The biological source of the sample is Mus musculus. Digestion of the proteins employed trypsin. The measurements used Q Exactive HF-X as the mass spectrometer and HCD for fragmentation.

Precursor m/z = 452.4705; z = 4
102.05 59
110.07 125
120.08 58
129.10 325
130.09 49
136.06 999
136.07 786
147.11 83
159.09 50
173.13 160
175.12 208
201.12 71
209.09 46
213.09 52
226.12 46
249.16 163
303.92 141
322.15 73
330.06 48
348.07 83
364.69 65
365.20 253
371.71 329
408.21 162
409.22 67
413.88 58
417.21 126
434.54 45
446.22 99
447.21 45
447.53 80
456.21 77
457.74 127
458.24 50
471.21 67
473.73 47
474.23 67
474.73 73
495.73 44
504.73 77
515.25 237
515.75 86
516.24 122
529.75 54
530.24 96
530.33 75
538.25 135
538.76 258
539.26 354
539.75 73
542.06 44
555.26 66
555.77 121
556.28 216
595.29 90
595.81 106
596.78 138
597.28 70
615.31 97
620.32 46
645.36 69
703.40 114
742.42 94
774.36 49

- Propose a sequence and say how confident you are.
  NSKGEVYDGDPDKVQR (firm, 99%)

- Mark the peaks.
  - immonium E, 102.05
- immonium Y, 136.07
- y1, 175.12
- y6++, 371.71
- b8++, 447.21
- internal DPDK, 456.21
- y8++, 457.74
- y12+++, 474.23
- y9++, 515.25
- b5, 516.24
- y4, 530.33
- y10++, 596.78
- b6, 615.31
- y5, 645.36
- y6, 742.42